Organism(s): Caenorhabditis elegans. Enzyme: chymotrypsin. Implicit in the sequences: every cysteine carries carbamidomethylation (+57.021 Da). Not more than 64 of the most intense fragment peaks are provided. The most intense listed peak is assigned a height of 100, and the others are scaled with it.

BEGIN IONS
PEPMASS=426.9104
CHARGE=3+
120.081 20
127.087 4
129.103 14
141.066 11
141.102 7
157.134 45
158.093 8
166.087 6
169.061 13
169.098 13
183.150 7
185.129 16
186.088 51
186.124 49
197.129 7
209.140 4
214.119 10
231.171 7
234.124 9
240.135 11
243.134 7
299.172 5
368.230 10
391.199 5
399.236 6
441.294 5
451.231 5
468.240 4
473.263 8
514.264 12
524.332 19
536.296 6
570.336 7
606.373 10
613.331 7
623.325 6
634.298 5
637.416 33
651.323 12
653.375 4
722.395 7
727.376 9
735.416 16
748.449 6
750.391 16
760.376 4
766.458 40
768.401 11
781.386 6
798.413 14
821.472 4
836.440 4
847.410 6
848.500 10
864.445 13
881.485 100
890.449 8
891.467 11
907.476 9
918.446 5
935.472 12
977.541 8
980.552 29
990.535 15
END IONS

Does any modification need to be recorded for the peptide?
No, nothing to report.

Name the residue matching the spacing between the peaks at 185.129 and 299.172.
Observed difference: 114.043. Matching residue: asparagine (N). Residue mass: 114.043.

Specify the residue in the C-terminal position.
L/I, leucine or isoleucine.

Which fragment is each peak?
231.171 y2, 368.230 y3, 524.332 y4, 637.416 y5, 766.458 y6, 881.485 y7, 980.552 y8, 185.129 b2, 299.172 b3, 748.449 y6-H2O, 157.134 a2, 399.236 int. EIR, 514.264 int. DEIR, 536.296 int. EIRH

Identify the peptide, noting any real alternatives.
LANVDEIRHVL, 99%

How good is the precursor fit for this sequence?
The calculated m/z comes out at 426.9103, for an error of +0.1 ppm.

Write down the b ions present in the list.
b2 and b3.

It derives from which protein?
Putative syntaxin-4 (syx-4, P91409), residues 28 to 38.